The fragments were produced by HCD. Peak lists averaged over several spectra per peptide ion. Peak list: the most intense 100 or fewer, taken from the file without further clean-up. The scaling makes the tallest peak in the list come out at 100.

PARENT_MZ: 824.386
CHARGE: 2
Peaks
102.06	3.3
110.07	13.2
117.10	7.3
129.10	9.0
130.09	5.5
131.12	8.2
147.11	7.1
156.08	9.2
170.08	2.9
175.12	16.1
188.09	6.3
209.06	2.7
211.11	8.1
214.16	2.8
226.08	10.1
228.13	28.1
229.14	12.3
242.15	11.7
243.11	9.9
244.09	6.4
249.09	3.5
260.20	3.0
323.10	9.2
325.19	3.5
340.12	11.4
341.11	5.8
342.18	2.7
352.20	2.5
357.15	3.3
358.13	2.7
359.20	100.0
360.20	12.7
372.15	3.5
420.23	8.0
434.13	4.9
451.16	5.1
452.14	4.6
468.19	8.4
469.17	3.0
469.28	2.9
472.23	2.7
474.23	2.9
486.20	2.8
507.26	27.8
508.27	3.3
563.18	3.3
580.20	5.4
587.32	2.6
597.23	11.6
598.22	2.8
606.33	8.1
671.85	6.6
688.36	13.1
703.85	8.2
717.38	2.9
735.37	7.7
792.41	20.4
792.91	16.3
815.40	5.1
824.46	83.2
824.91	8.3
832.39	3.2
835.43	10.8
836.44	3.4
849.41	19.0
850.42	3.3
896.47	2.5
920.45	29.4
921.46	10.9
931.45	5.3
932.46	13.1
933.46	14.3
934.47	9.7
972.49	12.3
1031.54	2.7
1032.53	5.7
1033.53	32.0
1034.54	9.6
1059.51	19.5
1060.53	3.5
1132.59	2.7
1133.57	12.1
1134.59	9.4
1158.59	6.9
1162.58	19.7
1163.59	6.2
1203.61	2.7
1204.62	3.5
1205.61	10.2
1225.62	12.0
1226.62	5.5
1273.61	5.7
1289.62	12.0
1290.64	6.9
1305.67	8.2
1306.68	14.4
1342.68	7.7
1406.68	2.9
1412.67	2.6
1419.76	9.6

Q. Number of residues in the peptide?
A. The peptide has 14 residues.

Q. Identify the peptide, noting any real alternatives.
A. ENNQELANEVSC(cam)LK [0.99]

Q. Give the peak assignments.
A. a1 at 102.06, y1-H2O at 129.10, y1-NH3 at 130.09, y1 at 147.11, b2-H2O at 226.08, b2 at 244.09, y2 at 260.20, b3-H2O at 340.12, b3-NH3 at 341.11, internal NNQ at 357.15, b3 at 358.13, internal NQE at 372.15, y3 at 420.23, b4-H2O at 468.19, b4-NH3 at 469.17, b4 at 486.20, y4 at 507.26, y4 M+1 at 508.27, b5-H2O at 597.23, b5-NH3 at 598.22, y5 at 606.33, y6 at 735.37, y7-NH3 at 832.39, y7 at 849.41, y7 M+1 at 850.42, y8 at 920.45, y8 M+1 at 921.46, y9 at 1033.53, y9 M+1 at 1034.54, y10 at 1162.58, y10 M+1 at 1163.59, y11-NH3 at 1273.61

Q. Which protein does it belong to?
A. Uncharacterized protein YecF (yecF, P0AD07), residues 10 to 23.